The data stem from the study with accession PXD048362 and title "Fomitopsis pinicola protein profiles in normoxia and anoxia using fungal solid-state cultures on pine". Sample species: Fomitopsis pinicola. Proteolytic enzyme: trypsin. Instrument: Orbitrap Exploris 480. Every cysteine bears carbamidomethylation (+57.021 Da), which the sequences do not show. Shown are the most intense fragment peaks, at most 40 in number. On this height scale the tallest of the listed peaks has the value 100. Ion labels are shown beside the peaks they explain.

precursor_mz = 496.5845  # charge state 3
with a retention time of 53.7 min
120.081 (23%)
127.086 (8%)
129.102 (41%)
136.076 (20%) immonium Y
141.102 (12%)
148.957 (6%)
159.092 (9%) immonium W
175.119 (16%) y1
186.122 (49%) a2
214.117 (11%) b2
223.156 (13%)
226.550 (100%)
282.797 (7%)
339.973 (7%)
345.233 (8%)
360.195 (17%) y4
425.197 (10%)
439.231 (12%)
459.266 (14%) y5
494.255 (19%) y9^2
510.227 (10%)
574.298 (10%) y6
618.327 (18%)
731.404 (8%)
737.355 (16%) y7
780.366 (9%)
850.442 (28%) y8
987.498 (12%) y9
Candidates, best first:
1) NVTWHLYDVGGAR: 0.99
Mods: none
Molecular formula: C67H98N20O19
Monoisotopic mass: 1486.7317 Da
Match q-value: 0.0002